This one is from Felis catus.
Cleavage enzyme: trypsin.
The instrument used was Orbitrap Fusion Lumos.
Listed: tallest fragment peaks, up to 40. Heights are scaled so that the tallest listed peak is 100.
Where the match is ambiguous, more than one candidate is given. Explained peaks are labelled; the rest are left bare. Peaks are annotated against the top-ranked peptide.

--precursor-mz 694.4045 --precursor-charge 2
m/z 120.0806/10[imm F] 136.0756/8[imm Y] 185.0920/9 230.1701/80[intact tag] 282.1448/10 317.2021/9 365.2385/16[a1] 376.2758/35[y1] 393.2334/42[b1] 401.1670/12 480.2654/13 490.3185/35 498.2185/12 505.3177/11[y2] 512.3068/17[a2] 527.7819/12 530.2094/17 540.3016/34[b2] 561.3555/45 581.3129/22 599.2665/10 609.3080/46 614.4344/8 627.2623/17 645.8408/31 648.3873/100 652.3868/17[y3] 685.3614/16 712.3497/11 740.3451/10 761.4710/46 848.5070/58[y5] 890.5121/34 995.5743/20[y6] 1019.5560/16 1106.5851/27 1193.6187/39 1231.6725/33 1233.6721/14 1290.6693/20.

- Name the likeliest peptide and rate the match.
  [+229.1629]-YFPVFEK[+229.1629] 99%

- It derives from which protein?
  glutathione transferase (GSTA4, A0ABI7YEF1), residues 132 to 138.

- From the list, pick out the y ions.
  y1, y2, y3, y5 and y6.